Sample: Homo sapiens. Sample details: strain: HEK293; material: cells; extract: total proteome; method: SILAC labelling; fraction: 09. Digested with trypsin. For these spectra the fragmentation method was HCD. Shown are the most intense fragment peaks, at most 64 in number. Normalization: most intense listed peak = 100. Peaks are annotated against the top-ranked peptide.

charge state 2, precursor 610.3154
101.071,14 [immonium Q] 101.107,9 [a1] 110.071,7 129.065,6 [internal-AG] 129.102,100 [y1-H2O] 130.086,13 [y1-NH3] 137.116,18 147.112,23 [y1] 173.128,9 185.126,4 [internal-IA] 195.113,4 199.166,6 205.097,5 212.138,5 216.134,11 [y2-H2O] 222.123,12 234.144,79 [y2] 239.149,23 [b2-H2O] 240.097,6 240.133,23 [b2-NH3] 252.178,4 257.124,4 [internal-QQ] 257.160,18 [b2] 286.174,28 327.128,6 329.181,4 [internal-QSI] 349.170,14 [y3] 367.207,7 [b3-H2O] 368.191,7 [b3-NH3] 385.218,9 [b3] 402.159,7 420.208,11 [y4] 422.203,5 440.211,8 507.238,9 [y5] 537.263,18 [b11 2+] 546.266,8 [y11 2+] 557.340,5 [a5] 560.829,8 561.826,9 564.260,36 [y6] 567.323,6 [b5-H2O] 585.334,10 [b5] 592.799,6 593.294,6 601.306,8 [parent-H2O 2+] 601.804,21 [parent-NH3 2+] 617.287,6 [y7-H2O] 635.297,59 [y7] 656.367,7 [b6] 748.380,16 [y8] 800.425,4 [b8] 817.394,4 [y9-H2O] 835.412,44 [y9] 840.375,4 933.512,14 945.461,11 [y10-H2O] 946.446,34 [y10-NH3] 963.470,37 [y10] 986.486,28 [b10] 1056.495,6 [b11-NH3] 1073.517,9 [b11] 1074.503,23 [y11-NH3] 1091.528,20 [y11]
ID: KQQSIAGSADSK, 0.99
Modified residues: none | Chemical formula: C49H86N16O20 | Theoretical neutral mass: 1218.6204 Da | Precursor error: -3.4 ppm